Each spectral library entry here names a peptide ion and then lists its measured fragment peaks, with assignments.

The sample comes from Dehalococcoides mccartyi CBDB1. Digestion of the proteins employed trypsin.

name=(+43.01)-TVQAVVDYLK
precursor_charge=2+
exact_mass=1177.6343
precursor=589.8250
| m/e | Relative | ion |
| ---: | ---: | ---: |
| 133.086 | 1531 |  |
| 147.113 | 901 | y1 |
| 173.129 | 3340 |  |
| 177.112 | 1323 |  |
| 178.053 | 664 |  |
| 200.103 | 745 | internal QA |
| 201.123 | 1919 |  |
| 210.026 | 2588 |  |
| 214.216 | 1082 |  |
| 216.232 | 1282 |  |
| 226.119 | 2451 | b2-H2O |
| 228.134 | 2031 | internal VQ |
| 260.197 | 762 | y2 |
| 261.156 | 892 |  |
| 267.032 | 671 |  |
| 282.145 | 642 |  |
| 295.110 | 590 |  |
| 299.171 | 1087 | internal VQA |
| 329.181 | 807 |  |
| 353.218 | 650 |  |
| 372.188 | 1418 | b3 |
| 423.261 | 1661 | y3 |
| 427.212 | 1461 |  |
| 427.546 | 1309 |  |
| 433.212 | 3523 |  |
| 439.861 | 736 |  |
| 443.223 | 2522 | b4 |
| 459.254 | 2520 | y8-H2O^2 |
| 468.262 | 788 | y8^2 |
| 538.287 | 3115 | y4 |
| 542.294 | 909 | b5 |
| 571.387 | 1200 |  |
| 637.356 | 4963 | y5 |
| 736.425 | 4832 | y6 |
| 807.462 | 10000 | y7 |
| 841.974 | 601 |  |
| 917.510 | 1132 | y8-H2O |
| 918.490 | 3049 | y8-NH3 |
| 935.522 | 5405 | y8 |
| 1034.591 | 1022 | y9 |
How sure: fairly confident

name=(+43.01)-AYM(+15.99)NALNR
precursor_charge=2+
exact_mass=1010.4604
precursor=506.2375
| m/e | Relative | ion |
| ---: | ---: | ---: |
| 136.076 | 6924 | imm(Y) |
| 175.119 | 1547 | y1 |
| 185.165 | 769 |  |
| 207.113 | 4480 |  |
| 210.025 | 1550 |  |
| 215.139 | 844 |  |
| 230.081 | 1891 |  |
| 240.930 | 666 |  |
| 256.129 | 1031 |  |
| 272.135 | 688 | y2-NH3 |
| 278.113 | 1283 | b2 |
| 289.162 | 2070 | y2 |
| 311.106 | 1098 | internal YM(+15.99) |
| 359.173 | 720 | y6-NH3^2 |
| 361.172 | 657 |  |
| 367.684 | 2573 | y6^2 |
| 402.246 | 4109 | y3 |
| 417.217 | 1119 | y7-CH4SO^2 |
| 419.996 | 807 |  |
| 442.278 | 2610 |  |
| 444.223 | 679 |  |
| 449.216 | 2346 | y7^2 |
| 452.736 | 1294 |  |
| 473.284 | 3794 | y4 |
| 484.733 | 742 |  |
| 496.184 | 977 | internal YM(+15.99)NA |
| 555.360 | 708 |  |
| 570.301 | 1514 | y5-NH3 |
| 587.327 | 10000 | y5 |
| 670.364 | 2742 | y6-CH4SO |
| 698.433 | 1031 |  |
| 717.339 | 1115 | y6-NH3 |
| 734.362 | 7100 | y6 |
| 739.411 | 3679 |  |
| 745.334 | 670 |  |
| 757.422 | 675 |  |
| 833.429 | 733 | y7-CH4SO |
| 838.479 | 1267 |  |
| 897.426 | 1843 | y7 |
| 908.398 | 754 |  |
How sure: fairly confident

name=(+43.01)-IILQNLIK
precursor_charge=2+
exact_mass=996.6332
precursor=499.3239
| m/e | Relative | ion |
| ---: | ---: | ---: |
| 129.102 | 3845 | a1 |
| 130.086 | 490 | y1-NH3 |
| 147.113 | 1141 | y1 |
| 157.097 | 1810 | b1 |
| 173.456 | 854 |  |
| 199.181 | 2266 | internal IL-CO |
| 211.107 | 526 |  |
| 225.160 | 679 |  |
| 227.175 | 817 | internal IL |
| 242.150 | 413 | internal LQ |
| 260.197 | 757 | y2 |
| 270.181 | 2139 | b2 |
| 316.159 | 306 |  |
| 341.219 | 386 | internal NLI |
| 346.177 | 1135 |  |
| 356.193 | 1146 | internal LQN |
| 364.738 | 496 | y6^2 |
| 373.282 | 389 | y3 |
| 383.266 | 466 | b3 |
| 439.230 | 406 |  |
| 439.267 | 380 |  |
| 441.281 | 357 |  |
| 452.252 | 366 |  |
| 462.931 | 1116 |  |
| 464.910 | 1705 |  |
| 469.277 | 1642 | internal ILQN |
| 480.941 | 1998 |  |
| 482.922 | 1875 |  |
| 487.325 | 1226 | y4 |
| 565.337 | 395 |  |
| 582.363 | 1013 |  |
| 597.372 | 461 | a5 |
| 598.358 | 866 | y5-NH3 |
| 615.384 | 3960 | y5 |
| 625.364 | 311 | b5 |
| 695.445 | 289 |  |
| 711.439 | 440 | y6-NH3 |
| 728.468 | 10000 | y6 |
| 824.519 | 357 | y7-NH3 |
| 841.552 | 6919 | y7 |
How sure: fairly confident